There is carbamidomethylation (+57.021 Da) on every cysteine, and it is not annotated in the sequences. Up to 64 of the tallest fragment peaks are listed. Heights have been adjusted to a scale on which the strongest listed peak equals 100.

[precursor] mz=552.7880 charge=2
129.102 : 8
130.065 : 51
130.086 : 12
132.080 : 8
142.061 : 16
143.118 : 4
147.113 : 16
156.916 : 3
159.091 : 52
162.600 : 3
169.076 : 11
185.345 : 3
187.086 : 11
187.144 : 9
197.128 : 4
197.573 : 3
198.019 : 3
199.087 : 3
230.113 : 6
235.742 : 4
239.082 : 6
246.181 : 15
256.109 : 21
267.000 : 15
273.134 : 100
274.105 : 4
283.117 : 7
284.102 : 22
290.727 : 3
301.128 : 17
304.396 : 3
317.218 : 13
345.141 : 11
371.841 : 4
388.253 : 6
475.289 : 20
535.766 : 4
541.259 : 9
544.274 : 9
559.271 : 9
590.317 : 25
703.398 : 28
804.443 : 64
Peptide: NWTLDSAAVK
Confidence: 99%
Alternative assignments: -
Intensity explained: 67%; Bond coverage: 8 of 9; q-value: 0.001; From protein: Lipid-binding protein (DASC09_013650, A0AAV5QI27); Order taken from the database: N1-W2
Matched peaks: 129.102 is y1-H2O; 130.086 is y1-NH3; 147.113 is y1; 159.091 is W immonium; 230.113 is internal SAA; 246.181 is y2; 273.134 is a2; 274.105 is internal DSA; 283.117 is b2-H2O; 284.102 is b2-NH3; 301.128 is b2; 317.218 is y3; 345.141 is internal DSAA; 388.253 is y4; 475.289 is y5; 544.274 is precursor-NH3++; 590.317 is y6; 703.398 is y7; 804.443 is y8

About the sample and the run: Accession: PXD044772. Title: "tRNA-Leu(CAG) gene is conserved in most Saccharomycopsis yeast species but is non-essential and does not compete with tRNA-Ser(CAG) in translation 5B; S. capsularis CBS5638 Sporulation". The sample material stems from Saccharomycopsis capsularis. Recorded for this sample: strain: CBS5638; material: cells; treatment: sporulation; time: 24 days; medium: YM agar. Proteolysis was carried out with trypsin. Tandem mass spectra were obtained on Q Exactive. Processing: isotope clusters collapsed and converted to charge 1; other peaks left as measured.